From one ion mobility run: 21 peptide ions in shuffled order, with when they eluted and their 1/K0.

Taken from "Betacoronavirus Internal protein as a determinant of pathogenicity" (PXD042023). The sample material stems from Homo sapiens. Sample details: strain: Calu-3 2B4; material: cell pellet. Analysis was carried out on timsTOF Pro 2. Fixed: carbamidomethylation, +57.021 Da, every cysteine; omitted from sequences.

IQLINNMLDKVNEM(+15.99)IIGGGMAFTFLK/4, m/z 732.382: 55.3 min, 1/K0 0.977
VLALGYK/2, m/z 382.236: 24.6 min, 1/K0 0.735
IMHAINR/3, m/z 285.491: 9.6 min, 1/K0 0.675
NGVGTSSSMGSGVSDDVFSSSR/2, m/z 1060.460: 33.3 min, 1/K0 1.141
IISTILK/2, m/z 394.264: 34.4 min, 1/K0 0.764
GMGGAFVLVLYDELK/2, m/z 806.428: 53.1 min, 1/K0 1.150
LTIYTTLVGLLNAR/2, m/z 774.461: 54.1 min, 1/K0 1.090
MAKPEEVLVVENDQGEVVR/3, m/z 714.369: 34.1 min, 1/K0 0.992
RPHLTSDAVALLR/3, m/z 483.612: 27.2 min, 1/K0 0.839
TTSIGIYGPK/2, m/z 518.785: 25.0 min, 1/K0 0.858
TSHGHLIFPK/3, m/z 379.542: 14.4 min, 1/K0 0.754
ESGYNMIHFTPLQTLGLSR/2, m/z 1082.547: 46.9 min, 1/K0 1.235
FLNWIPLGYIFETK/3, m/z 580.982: 56.9 min, 1/K0 0.871
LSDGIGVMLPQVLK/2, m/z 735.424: 47.5 min, 1/K0 1.041
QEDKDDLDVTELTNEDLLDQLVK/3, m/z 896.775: 50.3 min, 1/K0 1.004
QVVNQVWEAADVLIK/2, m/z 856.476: 49.0 min, 1/K0 1.121
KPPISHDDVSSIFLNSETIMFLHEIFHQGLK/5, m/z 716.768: 53.0 min, 1/K0 0.979
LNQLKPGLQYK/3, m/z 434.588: 21.1 min, 1/K0 0.788
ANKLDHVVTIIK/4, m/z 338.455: 23.9 min, 1/K0 0.722
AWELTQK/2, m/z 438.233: 21.4 min, 1/K0 0.791
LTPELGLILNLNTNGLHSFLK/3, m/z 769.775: 52.7 min, 1/K0 1.032